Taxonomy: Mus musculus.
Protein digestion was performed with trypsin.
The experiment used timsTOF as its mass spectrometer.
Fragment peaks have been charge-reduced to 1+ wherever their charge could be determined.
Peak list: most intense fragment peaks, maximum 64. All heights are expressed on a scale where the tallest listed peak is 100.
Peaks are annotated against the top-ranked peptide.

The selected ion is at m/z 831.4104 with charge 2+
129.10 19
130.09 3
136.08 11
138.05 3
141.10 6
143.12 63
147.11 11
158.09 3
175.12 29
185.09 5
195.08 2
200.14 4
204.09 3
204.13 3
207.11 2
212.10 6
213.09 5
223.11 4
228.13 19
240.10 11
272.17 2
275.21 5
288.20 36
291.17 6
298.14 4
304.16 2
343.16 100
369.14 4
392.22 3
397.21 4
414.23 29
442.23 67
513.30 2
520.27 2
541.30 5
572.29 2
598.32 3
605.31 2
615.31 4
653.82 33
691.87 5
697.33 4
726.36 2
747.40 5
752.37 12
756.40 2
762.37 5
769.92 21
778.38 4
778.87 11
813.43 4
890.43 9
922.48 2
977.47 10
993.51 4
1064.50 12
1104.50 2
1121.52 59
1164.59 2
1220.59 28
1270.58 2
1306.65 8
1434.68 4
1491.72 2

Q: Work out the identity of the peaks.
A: 147.11 is y(1); 204.13 is y(2); 291.17 is y(3); 392.22 is y(4); 520.27 is y(5); 762.37 is y(7); 890.43 is y(9); 977.47 is y(10); 1064.50 is y(11); 1121.52 is y(12); 1220.59 is y(13); 1434.68 is y(15); 1491.72 is y(16); 228.13 is b(2); 343.16 is b(3); 442.23 is b(4); 541.30 is b(5); 598.32 is b(6); 129.10 is y(1)-H2O; 130.09 is y(1)-NH3; 1104.50 is y(12)-NH3; 143.12 is a(1); 200.14 is a(2); 414.23 is a(4); 513.30 is a(5)

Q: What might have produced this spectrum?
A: (+57.02)-IGDVVGSSGANQQTSGK
Match confidence: 90%

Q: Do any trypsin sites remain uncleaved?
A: None present.

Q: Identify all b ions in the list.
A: b2, b3, b4, b5 and b6.

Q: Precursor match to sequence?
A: The theoretical m/z is 831.4081, which gives an error of +2.8 ppm.